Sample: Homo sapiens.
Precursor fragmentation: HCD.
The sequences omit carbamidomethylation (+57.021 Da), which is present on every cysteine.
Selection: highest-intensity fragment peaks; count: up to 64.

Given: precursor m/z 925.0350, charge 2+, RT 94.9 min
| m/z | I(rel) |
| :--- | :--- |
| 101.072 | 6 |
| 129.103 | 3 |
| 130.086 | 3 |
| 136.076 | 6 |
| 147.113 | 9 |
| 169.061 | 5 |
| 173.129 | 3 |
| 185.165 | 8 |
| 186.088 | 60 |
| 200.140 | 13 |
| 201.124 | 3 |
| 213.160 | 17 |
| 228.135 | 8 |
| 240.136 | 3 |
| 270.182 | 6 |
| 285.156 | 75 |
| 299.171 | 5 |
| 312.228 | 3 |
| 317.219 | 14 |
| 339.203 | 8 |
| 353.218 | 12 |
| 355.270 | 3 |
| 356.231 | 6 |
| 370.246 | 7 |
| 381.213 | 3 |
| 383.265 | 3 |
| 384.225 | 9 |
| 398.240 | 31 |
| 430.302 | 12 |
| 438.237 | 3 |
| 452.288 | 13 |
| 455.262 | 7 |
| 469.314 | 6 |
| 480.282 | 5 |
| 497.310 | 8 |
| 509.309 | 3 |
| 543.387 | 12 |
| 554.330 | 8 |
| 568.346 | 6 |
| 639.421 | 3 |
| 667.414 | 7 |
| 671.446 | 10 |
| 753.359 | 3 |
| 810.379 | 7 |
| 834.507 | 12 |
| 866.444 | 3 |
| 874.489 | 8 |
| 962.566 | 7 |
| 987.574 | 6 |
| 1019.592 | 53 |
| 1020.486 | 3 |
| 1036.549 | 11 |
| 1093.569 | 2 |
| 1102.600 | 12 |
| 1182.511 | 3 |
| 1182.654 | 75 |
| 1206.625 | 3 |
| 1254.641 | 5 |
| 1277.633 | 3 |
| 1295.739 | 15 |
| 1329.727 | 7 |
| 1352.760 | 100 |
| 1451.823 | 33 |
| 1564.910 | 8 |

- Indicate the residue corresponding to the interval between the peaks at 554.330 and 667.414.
  With a residue mass of 113.084, leucine or isoleucine (L/I) matches the gap of 113.084.

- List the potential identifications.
  GQVLVGIYGQYQLLGIK
Probability correct: 99%

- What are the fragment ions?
  y12 (1352.760); y10 (1182.654); b3 (285.156); b2 (186.088); y9 (1019.592); y13 (1451.823); b4 (398.240); int(VL) (213.160); y11 (1295.739); y3 (317.219); int(QV-CO) (200.140); y7 (834.507); y5 (543.387); y4 (430.302); y6 (671.446); y1 (147.113); b5 (497.310); int(QV) (228.135); int(VL-CO) (185.165); y14 (1564.910); b6 (554.330); b7 (667.414); y8 (962.566); a4 (370.246); int(LVG) (270.182); a5 (469.314); imm. Y (136.076); imm. Q (101.072); b2-NH3 (169.061); b5-NH3 (480.282); int(LVGI) (383.265); b4-NH3 (381.213); y1-NH3 (130.086); int(VLV) (312.228); y1-H2O (129.103); a7 (639.421)

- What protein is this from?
  Pancreatic adenocarcinoma up-regulated factor (ZG16B, Q96DA0), residues 125 to 141.

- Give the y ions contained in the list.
  y1, y3, y4, y5, y6, y7, y8, y9, y10, y11, y12, y13 and y14.

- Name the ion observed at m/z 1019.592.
  The annotation at m/z 1019.592 is y9, which stands for the last 9 residues (GQYQLLGIK), charge 1+.